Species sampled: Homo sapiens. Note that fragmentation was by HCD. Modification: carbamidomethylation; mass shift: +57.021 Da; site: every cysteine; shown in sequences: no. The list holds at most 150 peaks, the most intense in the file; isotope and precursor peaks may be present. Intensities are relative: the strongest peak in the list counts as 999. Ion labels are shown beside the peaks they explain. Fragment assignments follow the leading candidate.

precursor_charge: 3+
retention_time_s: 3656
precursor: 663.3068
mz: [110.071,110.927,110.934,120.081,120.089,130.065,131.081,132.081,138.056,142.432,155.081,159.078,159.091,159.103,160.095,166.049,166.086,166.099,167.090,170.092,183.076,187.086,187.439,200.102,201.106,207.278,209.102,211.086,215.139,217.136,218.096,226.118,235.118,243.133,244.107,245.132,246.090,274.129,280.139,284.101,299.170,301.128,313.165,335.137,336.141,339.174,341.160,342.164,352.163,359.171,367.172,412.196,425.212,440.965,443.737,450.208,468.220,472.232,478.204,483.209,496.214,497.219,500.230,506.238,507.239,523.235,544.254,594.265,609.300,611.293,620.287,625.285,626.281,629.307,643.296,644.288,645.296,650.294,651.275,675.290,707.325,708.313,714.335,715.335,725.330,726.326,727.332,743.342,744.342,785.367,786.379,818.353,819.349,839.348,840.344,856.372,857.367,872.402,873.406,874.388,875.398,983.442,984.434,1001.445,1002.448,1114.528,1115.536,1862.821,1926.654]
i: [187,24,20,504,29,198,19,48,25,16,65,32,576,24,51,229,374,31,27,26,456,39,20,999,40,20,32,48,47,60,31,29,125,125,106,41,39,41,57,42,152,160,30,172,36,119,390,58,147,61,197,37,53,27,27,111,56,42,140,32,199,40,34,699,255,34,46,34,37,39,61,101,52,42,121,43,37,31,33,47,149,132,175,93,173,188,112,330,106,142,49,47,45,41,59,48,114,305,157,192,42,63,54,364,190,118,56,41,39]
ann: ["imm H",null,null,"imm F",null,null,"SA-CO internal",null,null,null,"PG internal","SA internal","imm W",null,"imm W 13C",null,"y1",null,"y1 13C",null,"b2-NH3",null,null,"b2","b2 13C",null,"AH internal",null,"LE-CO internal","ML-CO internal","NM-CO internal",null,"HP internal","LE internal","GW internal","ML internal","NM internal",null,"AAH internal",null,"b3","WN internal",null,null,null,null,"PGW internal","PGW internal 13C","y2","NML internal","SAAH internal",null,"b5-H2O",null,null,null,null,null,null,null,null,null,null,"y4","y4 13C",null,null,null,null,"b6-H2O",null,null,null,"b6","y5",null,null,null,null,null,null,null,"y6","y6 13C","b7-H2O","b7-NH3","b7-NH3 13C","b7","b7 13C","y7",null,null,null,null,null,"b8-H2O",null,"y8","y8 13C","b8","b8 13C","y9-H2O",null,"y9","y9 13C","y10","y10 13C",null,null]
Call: AQVGSWNMLESAAHPGWF
Est. probability: 99%
Mods: none
Calculated monoisotopic mass: 1986.9047 Da
Explained intensity: 73%
Bond coverage: 13 of 17
From protein: Interleukin-37 (IL37, Q9NZH6)
Residues the ladder does not order: A1-Q2, G4-W6, P15-G16